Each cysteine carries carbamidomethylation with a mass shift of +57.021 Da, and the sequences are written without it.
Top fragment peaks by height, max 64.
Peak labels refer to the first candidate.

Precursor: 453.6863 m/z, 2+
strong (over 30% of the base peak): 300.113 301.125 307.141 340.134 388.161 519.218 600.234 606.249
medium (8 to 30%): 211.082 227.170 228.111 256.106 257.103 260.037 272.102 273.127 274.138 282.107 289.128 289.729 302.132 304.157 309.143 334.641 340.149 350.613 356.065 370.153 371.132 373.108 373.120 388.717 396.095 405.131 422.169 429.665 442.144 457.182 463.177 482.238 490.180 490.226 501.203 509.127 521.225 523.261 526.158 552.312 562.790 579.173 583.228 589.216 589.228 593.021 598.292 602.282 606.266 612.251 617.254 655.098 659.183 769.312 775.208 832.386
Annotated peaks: 307.14 is y2 | 422.17 is y3 | 519.22 is y4 | 606.25 is y5 | 769.31 is y6 | 301.13 is b2 | 388.16 is b3 | 600.23 is b5 | 289.13 is y2-18 | 501.20 is y4-18 | 589.23 is y5-17 | 370.15 is b3-18 | 273.13 is a2 | 463.18 is internal-YSPD
Proposed peptide: HYSPDCK - 0.98
Monoisotopic mass: 905.3702 Da; Mass error: -13.3 ppm; Matched intensity: 41%; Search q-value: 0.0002; Neutral mass: 905.358 Da; Cleavage: one end was not made by the enzyme; Order taken from the database: C6-K7

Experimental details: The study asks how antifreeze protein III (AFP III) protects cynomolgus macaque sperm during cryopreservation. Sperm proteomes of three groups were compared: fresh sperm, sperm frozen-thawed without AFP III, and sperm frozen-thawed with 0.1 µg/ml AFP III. Experimental condition: organism: Macaca fascicularis; material: sperm. The digestion used trypsin. The instrument used was timsTOF Pro.